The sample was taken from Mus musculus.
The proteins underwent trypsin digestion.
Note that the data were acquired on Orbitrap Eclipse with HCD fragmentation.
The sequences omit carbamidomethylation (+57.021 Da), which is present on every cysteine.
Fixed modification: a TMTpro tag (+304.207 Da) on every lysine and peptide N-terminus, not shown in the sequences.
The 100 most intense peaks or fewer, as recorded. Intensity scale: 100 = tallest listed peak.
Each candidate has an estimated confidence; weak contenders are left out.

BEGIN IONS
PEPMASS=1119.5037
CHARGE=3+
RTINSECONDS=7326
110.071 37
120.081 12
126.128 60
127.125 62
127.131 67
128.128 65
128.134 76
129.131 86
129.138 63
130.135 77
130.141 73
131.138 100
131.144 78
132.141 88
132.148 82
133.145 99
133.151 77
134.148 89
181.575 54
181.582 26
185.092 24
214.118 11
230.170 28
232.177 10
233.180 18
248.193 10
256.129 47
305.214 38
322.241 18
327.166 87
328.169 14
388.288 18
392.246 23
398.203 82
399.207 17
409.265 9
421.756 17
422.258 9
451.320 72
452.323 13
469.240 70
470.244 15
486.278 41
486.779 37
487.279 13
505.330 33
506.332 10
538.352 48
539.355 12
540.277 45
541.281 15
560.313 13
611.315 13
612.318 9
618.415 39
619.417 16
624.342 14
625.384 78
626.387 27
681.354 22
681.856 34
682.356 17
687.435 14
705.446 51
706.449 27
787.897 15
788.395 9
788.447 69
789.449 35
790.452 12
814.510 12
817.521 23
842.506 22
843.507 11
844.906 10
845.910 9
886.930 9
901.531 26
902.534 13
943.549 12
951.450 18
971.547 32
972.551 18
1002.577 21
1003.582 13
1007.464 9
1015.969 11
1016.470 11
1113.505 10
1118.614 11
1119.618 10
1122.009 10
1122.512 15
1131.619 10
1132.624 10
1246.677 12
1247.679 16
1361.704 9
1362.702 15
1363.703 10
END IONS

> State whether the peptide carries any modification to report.
Yes. Reportable: phosphorylation on T11 and phosphorylation on T13.

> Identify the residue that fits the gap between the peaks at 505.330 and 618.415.
Difference 113.085, in line with leucine or isoleucine (L/I) (residue mass 113.084).

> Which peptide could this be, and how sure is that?
SLLSHEFQDET[Phospho]DT[Phospho]EEETLYSSK
Reliability: 99%
Could also be: none

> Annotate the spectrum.
451.320: y1
538.352: y2
625.384: y3
788.447: y4
901.531: y5
1002.577: y6
1131.619: y7
392.246: b1
505.330: b2
618.415: b3
705.446: b4
842.506: b5
421.756: b5++
971.547: b6
486.278: b6++
1246.677: b8
1361.704: b9
681.354: b9++
687.435: b4-H2O
844.906: b12-H3PO4++
814.510: a5
943.549: a6
1113.505: precursor-H2O+++
110.071: imm(H)
120.081: imm(F)
305.214: whole tag
126.128: reporter ion
127.125: reporter ion
127.131: reporter ion
128.128: reporter ion
128.134: reporter ion
129.131: reporter ion
129.138: reporter ion
130.135: reporter ion
130.141: reporter ion
131.138: reporter ion
131.144: reporter ion
132.141: reporter ion
132.148: reporter ion
133.145: reporter ion
133.151: reporter ion
134.148: reporter ion
422.258: b5++ isotope
452.323: y1 isotope
486.779: b6++ isotope
487.279: b6++ 2nd isotope
506.332: b2 isotope
539.355: y2 isotope
619.417: b3 isotope
626.387: y3 isotope
681.856: b9++ isotope
682.356: b9++ 2nd isotope
706.449: b4 isotope
789.449: y4 isotope
790.452: y4 2nd isotope
843.507: b5 isotope
902.534: y5 isotope
972.551: b6 isotope
1003.582: y6 isotope
1132.624: y7 isotope
1247.679: b8 isotope
1362.702: b9 isotope
1363.703: b9 2nd isotope